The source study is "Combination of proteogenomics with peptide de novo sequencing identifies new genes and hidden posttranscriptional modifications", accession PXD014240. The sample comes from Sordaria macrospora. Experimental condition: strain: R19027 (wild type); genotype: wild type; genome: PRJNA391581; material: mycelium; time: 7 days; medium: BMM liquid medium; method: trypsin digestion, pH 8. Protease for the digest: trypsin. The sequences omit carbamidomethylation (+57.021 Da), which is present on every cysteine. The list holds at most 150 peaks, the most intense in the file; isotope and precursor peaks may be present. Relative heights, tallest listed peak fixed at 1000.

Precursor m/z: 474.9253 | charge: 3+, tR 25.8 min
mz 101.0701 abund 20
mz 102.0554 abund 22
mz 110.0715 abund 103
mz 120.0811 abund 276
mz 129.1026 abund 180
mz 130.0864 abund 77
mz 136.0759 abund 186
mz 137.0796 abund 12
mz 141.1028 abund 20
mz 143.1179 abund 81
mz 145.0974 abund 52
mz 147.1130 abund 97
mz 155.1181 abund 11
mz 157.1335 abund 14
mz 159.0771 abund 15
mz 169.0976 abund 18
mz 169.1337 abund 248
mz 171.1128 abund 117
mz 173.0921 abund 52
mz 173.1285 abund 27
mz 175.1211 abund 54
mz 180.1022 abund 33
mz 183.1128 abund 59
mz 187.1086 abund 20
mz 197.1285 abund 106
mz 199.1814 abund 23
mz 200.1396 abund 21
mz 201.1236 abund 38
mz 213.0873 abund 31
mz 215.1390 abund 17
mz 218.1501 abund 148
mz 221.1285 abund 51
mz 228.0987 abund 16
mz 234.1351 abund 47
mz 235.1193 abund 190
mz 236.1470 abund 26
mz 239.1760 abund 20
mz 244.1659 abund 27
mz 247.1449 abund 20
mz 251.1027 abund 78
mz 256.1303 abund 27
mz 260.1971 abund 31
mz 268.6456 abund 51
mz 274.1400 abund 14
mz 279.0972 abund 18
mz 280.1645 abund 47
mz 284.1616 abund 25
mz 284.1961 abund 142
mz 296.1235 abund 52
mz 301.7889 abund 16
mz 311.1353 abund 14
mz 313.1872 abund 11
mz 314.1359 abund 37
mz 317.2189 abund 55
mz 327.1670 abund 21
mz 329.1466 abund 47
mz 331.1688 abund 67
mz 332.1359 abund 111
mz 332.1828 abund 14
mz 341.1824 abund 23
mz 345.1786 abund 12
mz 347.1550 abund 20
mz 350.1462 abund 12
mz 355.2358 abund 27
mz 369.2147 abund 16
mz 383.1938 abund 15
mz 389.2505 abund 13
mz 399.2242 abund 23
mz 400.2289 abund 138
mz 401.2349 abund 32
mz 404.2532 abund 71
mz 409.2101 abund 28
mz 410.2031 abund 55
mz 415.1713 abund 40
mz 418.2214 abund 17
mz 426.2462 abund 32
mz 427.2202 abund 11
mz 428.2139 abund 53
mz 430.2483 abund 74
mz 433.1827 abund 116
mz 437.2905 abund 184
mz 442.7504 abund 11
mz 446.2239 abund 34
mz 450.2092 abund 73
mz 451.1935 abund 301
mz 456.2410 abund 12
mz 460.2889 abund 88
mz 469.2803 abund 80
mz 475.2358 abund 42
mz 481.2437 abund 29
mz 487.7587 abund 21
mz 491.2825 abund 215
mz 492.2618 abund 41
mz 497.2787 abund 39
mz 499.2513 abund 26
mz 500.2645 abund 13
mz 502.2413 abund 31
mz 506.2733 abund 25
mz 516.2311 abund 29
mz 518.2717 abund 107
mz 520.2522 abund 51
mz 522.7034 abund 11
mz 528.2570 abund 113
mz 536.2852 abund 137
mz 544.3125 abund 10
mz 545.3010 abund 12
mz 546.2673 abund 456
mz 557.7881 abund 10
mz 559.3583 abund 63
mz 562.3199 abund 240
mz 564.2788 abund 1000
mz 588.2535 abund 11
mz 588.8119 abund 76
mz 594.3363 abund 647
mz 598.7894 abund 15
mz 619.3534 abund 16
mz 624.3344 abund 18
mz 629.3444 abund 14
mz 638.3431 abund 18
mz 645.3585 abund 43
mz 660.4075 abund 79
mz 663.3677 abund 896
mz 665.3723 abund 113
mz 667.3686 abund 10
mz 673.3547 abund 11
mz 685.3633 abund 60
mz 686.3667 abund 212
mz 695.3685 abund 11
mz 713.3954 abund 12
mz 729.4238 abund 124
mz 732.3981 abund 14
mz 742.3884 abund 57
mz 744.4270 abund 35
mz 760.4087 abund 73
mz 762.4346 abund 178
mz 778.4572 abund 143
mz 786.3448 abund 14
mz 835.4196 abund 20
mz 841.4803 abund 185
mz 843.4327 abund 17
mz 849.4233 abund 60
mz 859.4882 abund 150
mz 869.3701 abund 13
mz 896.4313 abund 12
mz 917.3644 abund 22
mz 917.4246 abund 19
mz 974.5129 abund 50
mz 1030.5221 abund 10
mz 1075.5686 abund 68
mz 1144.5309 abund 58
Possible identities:
- HPDTIPVTASSVAK: very strong
Precursor mass error: +1.8 ppm
Explained intensity: 55%
Cleavages seen: 12 of 13
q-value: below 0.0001
From protein: Uncharacterized protein (SMACR_01889, A0A8S8ZYN0)
Location: 311-324
Residues whose order the peaks leave open: H1-P2
Assignments:
110.0715	Imm-H
129.1026	y1-18
130.0864	y1-17
143.1179	int(VA-28)
145.0974	int(TA-28)
147.1130	y1
159.0771	int(AS)
169.0976	int(SV-18)
169.1337	int(PV-28)
171.1128	int(VA)
173.0921	int(TA)
187.1086	int(SV)
197.1285	int(PV)
200.1396	y2-18
201.1236	y2-17
213.0873	int(PD)
215.1390	int(TI)
218.1501	y2
235.1193	b2
256.1303	int(SSV-18)
274.1400	int(SSV)
296.1235	int(PDT-18)
314.1359	int(PDT)
317.2189	y3
331.1688	b6^2+
332.1359	b3-18
345.1786	int(ASSV)
347.1550	int(TASS)
350.1462	b3
369.2147	int(PVTA)
404.2532	y4
427.2202	int(PDTI)
430.2483	y9^2+
433.1827	b4-18
451.1935	b4
491.2825	y5
536.2852	a5
544.3125	y6-18
546.2673	b5-18
562.3199	y6
564.2788	b5
645.3585	y7-18
663.3677	y7
742.3884	b7-18
744.4270	y8-18
762.4346	y8
841.4803	y9-18
843.4327	b8-18
859.4882	y9